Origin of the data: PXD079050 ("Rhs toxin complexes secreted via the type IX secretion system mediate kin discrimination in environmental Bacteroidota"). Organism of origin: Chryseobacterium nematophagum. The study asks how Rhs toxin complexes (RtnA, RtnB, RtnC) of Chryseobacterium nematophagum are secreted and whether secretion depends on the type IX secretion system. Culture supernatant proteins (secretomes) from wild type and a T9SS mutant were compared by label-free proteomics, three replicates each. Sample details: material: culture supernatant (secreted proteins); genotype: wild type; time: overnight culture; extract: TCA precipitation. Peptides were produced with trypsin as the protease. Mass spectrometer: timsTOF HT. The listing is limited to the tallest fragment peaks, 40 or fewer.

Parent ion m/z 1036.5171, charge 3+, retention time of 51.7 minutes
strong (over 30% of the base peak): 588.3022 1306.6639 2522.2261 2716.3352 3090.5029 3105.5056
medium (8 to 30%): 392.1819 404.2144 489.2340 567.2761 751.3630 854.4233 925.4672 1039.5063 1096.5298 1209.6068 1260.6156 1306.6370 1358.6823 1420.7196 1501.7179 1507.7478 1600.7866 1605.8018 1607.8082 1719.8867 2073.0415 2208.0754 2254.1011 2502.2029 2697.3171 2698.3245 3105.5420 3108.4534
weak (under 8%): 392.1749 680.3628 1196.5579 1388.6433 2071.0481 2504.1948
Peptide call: DYLPVPQSSTGNGAIVSNPLGNASSIYGAEK selected as M+1
Probability: 90%
Elemental formula: C135H212N36O48
Monoisotopic mass: 3105.5255 Da
Share of listed intensity explained: 54%
Cleavages seen: 15 of 30
Order not fixed by the main ion series: D1-L3, P6-A14, I15-V16, G28-K31
Peak assignments: 1306.6639: y13, 588.3022: b5, 2522.2261: b26-H2O, 489.2340: b4, 2698.3245: y28-NH3, 1096.5298: y11, 1420.7196: y14, 1507.7478: y15, 2502.2029: y26-NH3, 925.4672: y9, 392.1819: b3, 404.2144: y4, 1719.8867: y17, 854.4233: y8, 1039.5063: y10, 1209.6068: y12, 567.2761: y5, 680.3628: y6